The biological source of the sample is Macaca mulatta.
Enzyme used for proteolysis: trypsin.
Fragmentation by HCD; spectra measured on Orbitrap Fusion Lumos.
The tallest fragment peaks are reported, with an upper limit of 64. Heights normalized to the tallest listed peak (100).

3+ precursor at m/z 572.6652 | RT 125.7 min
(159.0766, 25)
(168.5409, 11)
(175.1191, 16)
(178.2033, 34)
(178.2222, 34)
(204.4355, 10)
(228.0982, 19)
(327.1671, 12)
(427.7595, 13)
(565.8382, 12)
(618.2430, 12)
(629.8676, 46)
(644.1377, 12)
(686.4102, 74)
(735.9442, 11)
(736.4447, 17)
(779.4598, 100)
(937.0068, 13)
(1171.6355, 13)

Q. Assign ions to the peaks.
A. 175.12 y1 +R, 427.76 y7++, 565.84 y9++ +YL, 629.87 y10++ +Q, 686.41 y11++ +L, 735.94 y12++ +V, 779.46 y13++ +S, 159.08 b2 +SA, 228.10 b3-H2O, 327.17 b4-H2O, 736.44 y12++ 13C

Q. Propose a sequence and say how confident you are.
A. SASVLQYLRVPLVDR
How sure: almost certain
Alternative assignments: none close

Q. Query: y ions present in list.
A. y1, y7, y9, y10, y11, y12 and y13.